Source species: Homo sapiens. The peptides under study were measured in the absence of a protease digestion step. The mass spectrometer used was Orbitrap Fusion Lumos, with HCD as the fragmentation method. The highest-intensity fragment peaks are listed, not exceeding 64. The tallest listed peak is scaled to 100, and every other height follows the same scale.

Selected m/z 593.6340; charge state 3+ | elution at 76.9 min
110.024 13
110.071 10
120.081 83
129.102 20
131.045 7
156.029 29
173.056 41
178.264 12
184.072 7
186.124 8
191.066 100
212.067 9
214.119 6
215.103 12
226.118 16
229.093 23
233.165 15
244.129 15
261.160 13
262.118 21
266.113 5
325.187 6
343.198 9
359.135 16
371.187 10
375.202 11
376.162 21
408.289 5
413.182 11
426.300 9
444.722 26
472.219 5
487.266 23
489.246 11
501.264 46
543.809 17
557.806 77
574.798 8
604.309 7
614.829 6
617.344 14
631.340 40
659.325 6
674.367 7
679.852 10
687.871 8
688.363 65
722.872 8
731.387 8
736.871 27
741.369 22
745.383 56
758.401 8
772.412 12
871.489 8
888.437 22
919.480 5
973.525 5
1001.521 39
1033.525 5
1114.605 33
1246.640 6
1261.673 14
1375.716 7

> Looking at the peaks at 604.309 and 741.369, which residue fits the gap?
The match is histidine (H): gap 137.060, residue mass 137.059.

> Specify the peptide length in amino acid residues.
15 amino acid residues.

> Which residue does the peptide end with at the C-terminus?
Glycine [G].

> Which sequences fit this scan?
DKVNFHFILFNNVDG (0.99)

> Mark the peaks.
191.07 (y2 +DG), 244.13 (b2 +DK), 343.20 (b3 +V), 604.31 (b5 +NF), 741.37 (b6 +H), 371.19 (b6++), 888.44 (b7 +F), 444.72 (b7++), 1001.52 (b8 +I), 501.26 (b8++), 1114.61 (b9 +L), 557.81 (b9++), 1261.67 (b10 +F), 631.34 (b10++), 1375.72 (b11 +N), 688.36 (b11++), 745.38 (b12++ +N), 173.06 (y2-H2O), 226.12 (b2-H2O), 325.19 (b3-H2O), 679.85 (b11-NH3++), 736.87 (b12-NH3++), 973.53 (a8), 186.12 (int VN-CO), 214.12 (int VN), 215.10 (int VD), 229.09 (int NN), 233.17 (int FI-CO), 261.16 (int FI), 262.12 (int NF), 375.20 (int LFN), 376.16 (int FNN), 489.25 (int LFNN), 110.07 (imm. H), 120.08 (imm. F)

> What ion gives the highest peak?
The peak at m/z 191.066 comes from y2, that is, the last 2 residues (DG), charge 1+.

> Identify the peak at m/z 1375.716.
m/z 1375.716 is due to b11, that is, the first 11 residues (DKVNFHFILFN), charge 1+.